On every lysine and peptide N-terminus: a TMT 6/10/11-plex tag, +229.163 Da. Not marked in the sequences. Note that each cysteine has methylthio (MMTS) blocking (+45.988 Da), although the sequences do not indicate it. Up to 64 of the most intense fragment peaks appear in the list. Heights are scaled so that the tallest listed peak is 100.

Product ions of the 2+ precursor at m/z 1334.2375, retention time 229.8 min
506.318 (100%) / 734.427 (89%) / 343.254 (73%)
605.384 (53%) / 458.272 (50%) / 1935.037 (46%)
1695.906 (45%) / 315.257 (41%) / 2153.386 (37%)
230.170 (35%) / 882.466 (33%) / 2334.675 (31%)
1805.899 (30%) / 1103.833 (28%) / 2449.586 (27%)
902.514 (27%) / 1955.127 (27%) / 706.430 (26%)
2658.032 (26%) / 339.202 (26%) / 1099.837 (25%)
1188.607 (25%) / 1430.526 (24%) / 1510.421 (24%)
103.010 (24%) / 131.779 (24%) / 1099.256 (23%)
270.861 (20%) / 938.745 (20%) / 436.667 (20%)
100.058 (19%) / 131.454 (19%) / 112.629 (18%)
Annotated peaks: 230.170 = tag ion, 315.257 = a1, 339.202 = int APLG, 343.254 = b1, 458.272 = y4, 506.318 = b2, 605.384 = b3, 706.430 = a4, 734.427 = b4, 882.466 = y8, 902.514 = b6
Best hit: LYVEPAAPLGAPTYIPTPEPVSR - probable
Modifications: only the fixed ones | Monoisotopic mass: 2666.4522 Da | Precursor error: +3.1 ppm | Intensity explained: 49% | Observed mass: 2666.460 Da | Order not fixed by the main ion series: P5-A6, A7-I15, P16-E19, P20-R23

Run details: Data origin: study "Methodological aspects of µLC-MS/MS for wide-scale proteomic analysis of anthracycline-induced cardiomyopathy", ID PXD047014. Organism of origin: Oryctolagus cuniculus. Sample details: strain: New Zealand White; material: left ventricular myocardium; tmt channels: daunorubicin-treated and saline control, 3 animals each. Cleavage enzyme: trypsin. Spectra from Q Exactive, fragmentation method HCD.